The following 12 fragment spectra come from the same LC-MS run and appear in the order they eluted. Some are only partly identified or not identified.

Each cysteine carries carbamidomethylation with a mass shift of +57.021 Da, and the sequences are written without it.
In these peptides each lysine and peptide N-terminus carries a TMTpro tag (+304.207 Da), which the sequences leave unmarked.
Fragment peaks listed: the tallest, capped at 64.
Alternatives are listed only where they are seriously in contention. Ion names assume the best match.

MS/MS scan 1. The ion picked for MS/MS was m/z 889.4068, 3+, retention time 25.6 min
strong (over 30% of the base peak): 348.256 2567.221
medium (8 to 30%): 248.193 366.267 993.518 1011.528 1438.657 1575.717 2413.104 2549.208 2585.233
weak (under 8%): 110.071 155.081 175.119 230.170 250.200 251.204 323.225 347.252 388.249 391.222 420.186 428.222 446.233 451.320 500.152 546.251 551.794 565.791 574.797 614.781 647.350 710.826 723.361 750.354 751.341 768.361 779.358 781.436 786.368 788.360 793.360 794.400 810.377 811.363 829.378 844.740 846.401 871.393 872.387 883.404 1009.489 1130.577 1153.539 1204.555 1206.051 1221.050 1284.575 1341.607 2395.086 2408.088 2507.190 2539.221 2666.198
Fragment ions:
- y1 +R, 175.119
- y7, 723.361
- y8 +A, 794.400
- y10 +SQ, 1009.489
- y12 +GS, 1153.539
- y13 +M, 1284.575
- y14 +G, 1341.607
- y15 +P, 1438.657
- y16 +H, 1575.717
- y16++, 788.360
- b6++, 546.251
- b7++ +H, 614.781
- y15-H2O++, 710.826
- y16-H2O++, 779.358
- b4-H3PO4, 781.436
- b4-H3PO4++, 391.222
- b6-H3PO4, 993.518
- b7-H3PO4, 1130.577
- b7-H3PO4++, 565.791
- parent-H2O+++, 883.404
- parent, 2666.198
- immonium H, 110.071
Rank 1: NRHS[+79.9663]PDHPGMGSSQASSSSSLR (fairly high)

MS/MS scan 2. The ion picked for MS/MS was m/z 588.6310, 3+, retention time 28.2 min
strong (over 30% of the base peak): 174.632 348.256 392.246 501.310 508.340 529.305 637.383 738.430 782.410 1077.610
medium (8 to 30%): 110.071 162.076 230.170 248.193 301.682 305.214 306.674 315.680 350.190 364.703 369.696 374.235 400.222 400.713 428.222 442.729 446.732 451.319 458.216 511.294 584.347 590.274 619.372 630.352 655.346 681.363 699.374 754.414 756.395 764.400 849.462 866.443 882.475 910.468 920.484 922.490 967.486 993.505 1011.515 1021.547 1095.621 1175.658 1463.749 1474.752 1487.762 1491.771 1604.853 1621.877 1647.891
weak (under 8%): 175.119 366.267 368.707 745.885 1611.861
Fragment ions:
- y1 +K, 451.319
- y2 +G, 508.340
- y3 +E, 637.383
- y4 +T, 738.430
- y9+++, 458.216
- b1 +S, 392.246
- b2 +H, 529.305
- b3 +T, 630.352
- b3++, 315.680
- y3-H2O, 619.372
- y5-NH3, 849.462
- b2-H2O, 511.294
- b3-H2O++, 306.674
- b4-H3PO4, 699.374
- b4-H3PO4++, 350.190
- b5-H3PO4++, 400.713
- a2, 501.310
- immonium H, 110.071
- tag ion, 305.214
Rank 1: SHTS[+79.9663]TQTEGK (fairly high)

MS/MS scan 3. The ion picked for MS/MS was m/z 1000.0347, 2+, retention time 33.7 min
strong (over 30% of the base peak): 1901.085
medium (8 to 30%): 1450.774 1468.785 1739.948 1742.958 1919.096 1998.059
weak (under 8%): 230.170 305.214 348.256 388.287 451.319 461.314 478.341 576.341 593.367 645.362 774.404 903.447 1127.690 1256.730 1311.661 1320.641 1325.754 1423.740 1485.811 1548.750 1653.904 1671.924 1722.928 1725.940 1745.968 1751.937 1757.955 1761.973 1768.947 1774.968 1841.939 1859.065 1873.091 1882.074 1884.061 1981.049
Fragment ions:
- y1 +K, 451.319
- y4 +EKD, 1127.690
- y5 +E, 1256.730
- y6 +S[+79.9663], 1423.740
- b1 +R, 461.314
- b2 +D, 576.341
- b7, 1548.750
- y6-H3PO4, 1325.754
- b3-H3PO4, 645.362
- b4-H3PO4, 774.404
- b5-H3PO4, 903.447
- b7-H3PO4, 1450.774
- tag ion, 305.214
Rank 1: RDS[+79.9663]EEKDK (fairly high)

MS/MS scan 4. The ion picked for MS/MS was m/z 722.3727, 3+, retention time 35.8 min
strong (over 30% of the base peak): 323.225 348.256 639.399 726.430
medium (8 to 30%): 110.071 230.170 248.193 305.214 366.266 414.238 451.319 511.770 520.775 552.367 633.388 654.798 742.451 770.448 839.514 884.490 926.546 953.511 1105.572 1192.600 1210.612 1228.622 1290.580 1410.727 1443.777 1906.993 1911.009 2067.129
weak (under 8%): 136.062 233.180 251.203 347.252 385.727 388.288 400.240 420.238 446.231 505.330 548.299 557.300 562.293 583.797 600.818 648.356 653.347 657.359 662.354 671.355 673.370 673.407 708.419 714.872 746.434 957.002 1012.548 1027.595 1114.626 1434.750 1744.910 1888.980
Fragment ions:
- y1 +K, 451.319
- y2 +T, 552.367
- y3 +S, 639.399
- y4 +S, 726.430
- y5 +L, 839.514
- y6 +S, 926.546
- y7 +T, 1027.595
- y8 +S, 1114.626
- b2 +IS, 505.330
- b3 +Q, 633.388
- b4 +H, 770.448
- b4++, 385.727
- b5++ +G, 414.238
- b6 +G, 884.490
- y4-H2O, 708.419
- y12-H3PO4, 1434.750
- b7-H3PO4, 953.511
- b8-H3PO4++, 520.775
- b10-H3PO4, 1228.622
- b10-H2O++, 654.798
- b11-H3PO4++, 671.355
- b12-H3PO4++, 714.872
- a4, 742.451
- immonium H, 110.071
- tag ion, 305.214
Rank 1: ISQHGGS[+79.9663]STSLSSTK (fairly high); alternatively ISQHGGSS[+79.9663]TSLSSTK (very low)

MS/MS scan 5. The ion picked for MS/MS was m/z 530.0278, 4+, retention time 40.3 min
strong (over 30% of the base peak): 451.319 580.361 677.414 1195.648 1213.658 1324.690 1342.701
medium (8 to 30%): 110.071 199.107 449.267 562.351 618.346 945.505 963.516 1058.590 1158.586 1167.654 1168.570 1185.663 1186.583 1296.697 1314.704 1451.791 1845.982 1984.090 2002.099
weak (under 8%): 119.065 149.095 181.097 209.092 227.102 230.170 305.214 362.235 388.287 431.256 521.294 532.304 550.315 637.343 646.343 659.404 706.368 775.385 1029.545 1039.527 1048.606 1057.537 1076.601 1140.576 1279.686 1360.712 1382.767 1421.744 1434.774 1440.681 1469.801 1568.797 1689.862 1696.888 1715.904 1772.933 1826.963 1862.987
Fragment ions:
- y1 +K, 451.319
- y2 +E, 580.361
- y3 +P, 677.414
- b1 +G, 362.235
- b2 +S, 449.267
- b3 +T, 550.315
- b4 +S, 637.343
- b10, 1440.681
- y2-H2O, 562.351
- y3-H2O, 659.404
- y9-H3PO4, 1382.767
- y10-H3PO4, 1469.801
- y10-H2O++, 775.385
- b2-H2O, 431.256
- b3-H2O, 532.304
- b5-H3PO4, 706.368
- b7-H3PO4, 963.516
- b8-H3PO4, 1076.601
- b9-H3PO4, 1213.658
- b10-H3PO4, 1342.701
- b12-H3PO4, 1568.797
- int. EP-CO, 199.107
- int. EP-H2O, 209.092
- int. EP, 227.102
- immonium H, 110.071
- tag ion, 305.214
Rank 1: GSTSS[+79.9663]TRLHEPEK (medium); alternatively GSTSST[+79.9663]RLHEPEK (very low); alternatively GSTS[+79.9663]STRLHEPEK (very low)

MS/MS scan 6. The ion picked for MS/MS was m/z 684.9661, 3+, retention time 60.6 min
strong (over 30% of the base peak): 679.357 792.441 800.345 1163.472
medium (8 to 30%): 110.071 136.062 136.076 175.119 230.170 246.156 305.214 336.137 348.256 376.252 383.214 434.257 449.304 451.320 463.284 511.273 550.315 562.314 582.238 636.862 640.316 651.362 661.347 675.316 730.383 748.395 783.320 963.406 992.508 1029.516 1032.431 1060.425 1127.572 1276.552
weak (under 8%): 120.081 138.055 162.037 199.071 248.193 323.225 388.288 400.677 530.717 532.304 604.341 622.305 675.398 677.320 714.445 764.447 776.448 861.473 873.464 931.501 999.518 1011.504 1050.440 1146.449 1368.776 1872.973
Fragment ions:
- y1 +R, 175.119
- y2 +A, 246.156
- y3 +H, 383.214
- y4 +Q, 511.273
- y5 +E, 640.316
- y6 +C, 800.345
- y6++, 400.677
- y7 +Y, 963.406
- b1 +A, 376.252
- b2 +S, 463.284
- b3 +S, 550.315
- b4 +E, 679.357
- b5 +L, 792.441
- y5-H2O, 622.305
- y6-NH3, 783.320
- y8-H3PO4, 1032.431
- y9-H3PO4, 1163.472
- y9-H3PO4++, 582.238
- y10-H3PO4, 1276.552
- b3-H2O, 532.304
- b4-H2O, 661.347
- b7-H3PO4, 992.508
- a1, 348.256
- a4, 651.362
- a5, 764.447
- immonium H, 110.071
- immonium Y, 136.076
- tag ion, 305.214
Rank 1: ASSELMS[+79.9663]YCEQHAR (high)

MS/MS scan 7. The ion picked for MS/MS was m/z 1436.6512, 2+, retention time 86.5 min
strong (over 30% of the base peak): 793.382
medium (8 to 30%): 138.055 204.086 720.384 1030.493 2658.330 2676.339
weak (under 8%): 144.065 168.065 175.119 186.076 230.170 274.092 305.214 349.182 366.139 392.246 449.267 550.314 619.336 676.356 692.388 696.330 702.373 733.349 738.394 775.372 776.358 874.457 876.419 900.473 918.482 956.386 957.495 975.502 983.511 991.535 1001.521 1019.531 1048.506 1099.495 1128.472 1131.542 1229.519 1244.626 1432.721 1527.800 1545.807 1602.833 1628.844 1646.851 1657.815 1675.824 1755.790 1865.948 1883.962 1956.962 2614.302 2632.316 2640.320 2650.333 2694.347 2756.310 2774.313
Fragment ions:
- y1 +R, 175.119
- y3 +SS, 349.182
- y6 +PSY, 696.330
- y7 +P, 793.382
- y10 +PGT[+79.9663], 1128.472
- y11 +T, 1229.519
- y17, 1755.790
- b1 +S, 392.246
- b2 +G, 449.267
- b3 +T, 550.314
- y7-H2O, 775.372
- y7-NH3, 776.358
- y8-H3PO4, 876.419
- y8-H2O, 956.386
- y10-H3PO4, 1030.493
- y11-H3PO4, 1131.542
- y12-H3PO4, 1244.626
- y17-H3PO4, 1657.815
- y20-H3PO4, 1956.962
- b4-H3PO4, 619.336
- b5-H3PO4, 720.384
- b7-H3PO4, 918.482
- b8-H3PO4, 1019.531
- b8-H2O, 1099.495
- b13-H3PO4, 1432.721
- b14-H3PO4, 1545.807
- b15-H3PO4, 1646.851
- tag ion, 305.214
Rank 1: SGTS[+79.9663]TPTTPGSTAITPGT[+79.9663]PPSYSSR (low); alternatively SGTSTPTT[+79.9663]PGSTAITPGT[+79.9663]PPSYSSR (very low); alternatively SGTST[+79.9663]PTTPGSTAITPGT[+79.9663]PPSYSSR (very low); alternatively SGTSTPT[+79.9663]TPGSTAITPGT[+79.9663]PPSYSSR (very low)

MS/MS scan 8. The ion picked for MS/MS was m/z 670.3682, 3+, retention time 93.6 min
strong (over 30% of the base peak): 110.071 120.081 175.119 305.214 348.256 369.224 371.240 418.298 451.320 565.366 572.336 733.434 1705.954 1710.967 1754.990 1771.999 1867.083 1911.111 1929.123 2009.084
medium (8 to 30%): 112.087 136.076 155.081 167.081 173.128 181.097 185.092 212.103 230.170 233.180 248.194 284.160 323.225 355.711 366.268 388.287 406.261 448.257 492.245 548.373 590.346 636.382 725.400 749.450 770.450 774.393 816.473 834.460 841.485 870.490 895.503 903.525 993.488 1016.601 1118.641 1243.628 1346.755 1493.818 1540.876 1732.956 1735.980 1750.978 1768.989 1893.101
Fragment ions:
- y1 +R, 175.119
- y3 +PV, 371.240
- y8, 993.488
- b1 +L, 418.298
- b2 +F, 565.366
- b4 +PS, 749.450
- b6 +PG, 903.525
- b7 +L, 1016.601
- y8-H3PO4, 895.503
- y8-H3PO4++, 448.257
- y11-NH3, 1243.628
- y13-H3PO4, 1346.755
- y14-H3PO4, 1493.818
- b12-H3PO4, 1540.876
- parent, 2009.084
- immonium R-NH3, 112.087
- immonium F, 120.081
- tag ion, 305.214
Rank 1: LFPSPGLPTRTS[+79.9663]PVR (fairly high); alternatively LFPSPGLPTRT[+79.9663]SPVR (very low); alternatively LFPSPGLPT[+79.9663]RTSPVR (very low)

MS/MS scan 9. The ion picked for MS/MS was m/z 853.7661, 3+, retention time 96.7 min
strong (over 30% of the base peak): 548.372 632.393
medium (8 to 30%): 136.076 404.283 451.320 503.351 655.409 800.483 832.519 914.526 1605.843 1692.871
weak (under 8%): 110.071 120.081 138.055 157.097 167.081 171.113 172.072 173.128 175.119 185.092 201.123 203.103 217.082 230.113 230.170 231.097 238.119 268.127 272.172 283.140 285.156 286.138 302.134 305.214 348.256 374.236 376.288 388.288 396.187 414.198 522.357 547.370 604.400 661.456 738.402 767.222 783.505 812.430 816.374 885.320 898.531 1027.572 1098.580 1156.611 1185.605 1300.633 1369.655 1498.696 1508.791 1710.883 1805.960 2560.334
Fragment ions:
- y1 +K, 451.320
- y2 +P, 548.372
- y3 +I, 661.456
- y5 +GN, 832.519
- b1 +V, 404.283
- b2 +V, 503.351
- b3 +E, 632.393
- b5 +PA, 800.483
- b6 +N, 914.526
- b8-H3PO4, 1098.580
- b9-H3PO4, 1185.605
- b10-H3PO4, 1300.633
- a1, 376.288
- a3, 604.400
- int. LG, 171.113
- int. GN, 172.072
- int. SE, 217.082
- int. PAN, 283.140
- int. LGN, 285.156
- int. ELGN, 414.198
- tag ion, 305.214
Rank 1: VVEPANS[+79.9663]DSDSELGNIPK (low); alternatively VVEPANSDS[+79.9663]DSELGNIPK (very low); alternatively VVEPANSDSDS[+79.9663]ELGNIPK (very low)

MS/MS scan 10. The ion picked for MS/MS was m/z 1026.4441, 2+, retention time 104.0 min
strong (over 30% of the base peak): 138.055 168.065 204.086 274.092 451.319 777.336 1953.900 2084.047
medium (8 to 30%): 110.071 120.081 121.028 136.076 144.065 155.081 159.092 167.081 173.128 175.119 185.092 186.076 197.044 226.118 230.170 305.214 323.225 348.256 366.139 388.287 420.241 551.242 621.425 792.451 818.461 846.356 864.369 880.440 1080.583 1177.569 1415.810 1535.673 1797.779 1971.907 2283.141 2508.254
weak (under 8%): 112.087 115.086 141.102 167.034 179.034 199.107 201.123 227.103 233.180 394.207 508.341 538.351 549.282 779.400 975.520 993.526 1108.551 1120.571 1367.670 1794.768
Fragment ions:
- y1 +R, 175.119
- y4 +NMM, 551.242
- y6 +PE, 777.336
- b1 +D, 420.241
- b5, 880.440
- b6 +I, 993.526
- b7 +D, 1108.551
- y7-H3PO4, 846.356
- b6-H2O, 975.520
- b8-H3PO4, 1177.569
- immonium R-NH3, 112.087
- tag ion, 305.214
Rank 1: DISMEIDS[+79.9663]PENMMR (fairly high)

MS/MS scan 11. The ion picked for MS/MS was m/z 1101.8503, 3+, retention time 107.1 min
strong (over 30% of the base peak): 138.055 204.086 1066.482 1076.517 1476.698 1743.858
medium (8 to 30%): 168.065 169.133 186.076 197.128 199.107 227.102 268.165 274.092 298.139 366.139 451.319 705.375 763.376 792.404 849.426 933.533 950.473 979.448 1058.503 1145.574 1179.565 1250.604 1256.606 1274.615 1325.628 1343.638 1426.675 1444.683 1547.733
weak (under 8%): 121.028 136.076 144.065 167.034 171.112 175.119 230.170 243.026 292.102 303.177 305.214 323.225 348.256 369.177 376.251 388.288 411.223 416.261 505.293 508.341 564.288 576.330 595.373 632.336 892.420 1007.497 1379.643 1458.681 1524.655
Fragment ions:
- y1 +R, 175.119
- y3 +GA, 303.177
- y4 +L, 416.261
- y6 +SE, 632.336
- y7 +M, 763.376
- y8 +E, 892.420
- y9 +S, 979.448
- y10 +S, 1066.482
- y11 +L, 1179.565
- y12 +A, 1250.604
- y13 +E, 1379.643
- y14 +P, 1476.698
- y15 +A, 1547.733
- y17 +PV, 1743.858
- b1 +A, 376.251
- b2 +E, 505.293
- b3 +A, 576.330
- b4 +E, 705.375
- b5 +S, 792.404
- b6 +G, 849.426
- b7 +T, 950.473
- b8 +G, 1007.497
- y14-H2O, 1458.681
- b9-H3PO4, 1076.517
- b11-H3PO4, 1274.615
- a1, 348.256
- int. PV-CO, 169.133
- int. VA, 171.112
- int. PV, 197.128
- int. PT, 199.107
- int. PE, 227.102
- int. PVA, 268.165
- int. APE, 298.139
- int. APEA, 369.177
- int. PEAL, 411.223
- tag ion, 305.214
Rank 1: AEAESGTGS[+79.9663]PTSTPVAPEALSSEMSELGAR (fairly high)

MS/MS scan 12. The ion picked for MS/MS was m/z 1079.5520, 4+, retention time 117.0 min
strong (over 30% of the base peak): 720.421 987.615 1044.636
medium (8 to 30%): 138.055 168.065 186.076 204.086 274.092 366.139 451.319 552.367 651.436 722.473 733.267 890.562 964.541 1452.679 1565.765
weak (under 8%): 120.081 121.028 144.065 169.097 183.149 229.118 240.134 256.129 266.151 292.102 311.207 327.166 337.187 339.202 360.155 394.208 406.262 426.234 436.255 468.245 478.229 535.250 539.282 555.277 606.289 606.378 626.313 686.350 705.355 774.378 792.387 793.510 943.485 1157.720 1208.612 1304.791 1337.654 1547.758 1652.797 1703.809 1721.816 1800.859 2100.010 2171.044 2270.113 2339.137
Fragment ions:
- y1 +K, 451.319
- y2 +T, 552.367
- y3 +V, 651.436
- y4 +A, 722.473
- y5 +A, 793.510
- y6 +P, 890.562
- y7 +P, 987.615
- y8 +G, 1044.636
- y9 +L, 1157.720
- y10 +F, 1304.791
- b1 +T, 406.262
- b3 +SL, 606.378
- b4 +N, 720.421
- b6 +PF, 964.541
- b8 +DE, 1208.612
- b9 +E, 1337.654
- b10 +D, 1452.679
- b11 +L, 1565.765
- b12 +S, 1652.797
- b11-H2O, 1547.758
- b13-H3PO4, 1721.816
- int. PA, 169.097
- int. DL, 229.118
- int. PAA, 240.134
- int. SPA, 256.129
- int. PPA, 266.151
- int. SPAA, 327.166
- int. PPAA, 337.187
- int. PAAV, 339.202
- int. PFD, 360.155
- int. PPAAV, 436.255
- int. PIEGA, 468.245
- int. PAAVEA, 539.282
- int. PFDEED, 733.267
- immonium F, 120.081
Rank 1: TSLNPFDEEDLSS[+79.9663]PIEGAVSPAAVEAFLGPPAAVTK (medium); alternatively TSLNPFDEEDLSSPIEGAVS[+79.9663]PAAVEAFLGPPAAVTK (very low)

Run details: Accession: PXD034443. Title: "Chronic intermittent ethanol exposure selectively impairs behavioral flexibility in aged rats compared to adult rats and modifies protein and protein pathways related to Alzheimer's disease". This sample is of Rattus norvegicus origin. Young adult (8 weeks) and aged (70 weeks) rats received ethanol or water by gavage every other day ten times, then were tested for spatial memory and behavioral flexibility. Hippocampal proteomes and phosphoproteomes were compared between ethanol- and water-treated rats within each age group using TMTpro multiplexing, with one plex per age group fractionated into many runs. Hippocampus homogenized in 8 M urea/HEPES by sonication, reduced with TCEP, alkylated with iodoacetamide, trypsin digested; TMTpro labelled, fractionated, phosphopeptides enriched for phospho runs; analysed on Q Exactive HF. The sample was digested using trypsin. Tandem mass spectra were obtained on Q Exactive HF.